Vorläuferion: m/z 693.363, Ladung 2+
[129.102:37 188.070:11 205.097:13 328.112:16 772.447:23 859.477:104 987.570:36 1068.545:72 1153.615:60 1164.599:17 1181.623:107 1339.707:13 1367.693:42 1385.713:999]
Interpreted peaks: y1 205.097, b3 328.112, y6 772.447, y7 859.477, y8 987.570, b10 1068.545, b11-NH3 1164.599, b11 1181.623, precursor 1385.713
Match: [Gln->pyro-Glu]-QESAKSARLNLW [near certain, 99%]
Mods: cyclisation to pyroglutamate on the N-terminus | Elemental formula: C61H96N18O19 | Calculated monoisotopic mass: 1384.7099 Da | Cleavages seen: 6 of 11 | Protein's organism: Homo sapiens | Observed mass: 1384.711 Da | Stretches of unproven order: Q1-S3, A7-N10

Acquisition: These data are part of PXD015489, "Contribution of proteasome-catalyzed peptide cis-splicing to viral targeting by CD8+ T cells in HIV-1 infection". Species of origin: Homo sapiens. Sample conditions: strain: C8166; material: T cell line cells; treatment: HIV-1 IIIB infection; extract: HLA class I-bound peptides (W6/32 immunoprecipitation). Digestion protocol: none (no protease). Recorded on Orbitrap Fusion Lumos.